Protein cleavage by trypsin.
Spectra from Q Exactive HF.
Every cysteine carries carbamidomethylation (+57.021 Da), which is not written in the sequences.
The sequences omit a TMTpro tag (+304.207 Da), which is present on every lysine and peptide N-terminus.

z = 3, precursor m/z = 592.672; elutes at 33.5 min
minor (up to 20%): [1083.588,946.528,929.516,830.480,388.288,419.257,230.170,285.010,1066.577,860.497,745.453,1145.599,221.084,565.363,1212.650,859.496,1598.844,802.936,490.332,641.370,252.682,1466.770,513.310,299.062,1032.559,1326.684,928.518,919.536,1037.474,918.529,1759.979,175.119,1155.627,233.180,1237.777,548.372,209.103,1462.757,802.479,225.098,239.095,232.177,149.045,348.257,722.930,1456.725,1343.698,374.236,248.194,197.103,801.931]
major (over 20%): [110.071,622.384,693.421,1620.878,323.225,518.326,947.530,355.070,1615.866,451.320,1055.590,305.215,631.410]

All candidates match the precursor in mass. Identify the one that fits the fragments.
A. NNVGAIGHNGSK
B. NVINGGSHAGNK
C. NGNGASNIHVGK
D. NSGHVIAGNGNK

Which one? B, NVINGGSHAGNK. Matches among the b and y ions: 2 for A, 14 for B, 3 for C and 4 for D.

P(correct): 99%
Explained peaks: 451.32 is y1, 565.36 is y2, 622.38 is y3, 693.42 is y4, 830.48 is y5, 1145.60 is y9, 419.26 is b1, 518.33 is b2, 631.41 is b3, 745.45 is b4, 802.48 is b5, 859.50 is b6, 946.53 is b7, 1083.59 is b8, 928.52 is b7-H2O, 490.33 is a2, 918.53 is a7, 1055.59 is a8, 197.10 is int SH-CO, 209.10 is int HA, 225.10 is int SH, 110.07 is imm H, 305.22 is tag ion, 919.54 is a7 isotope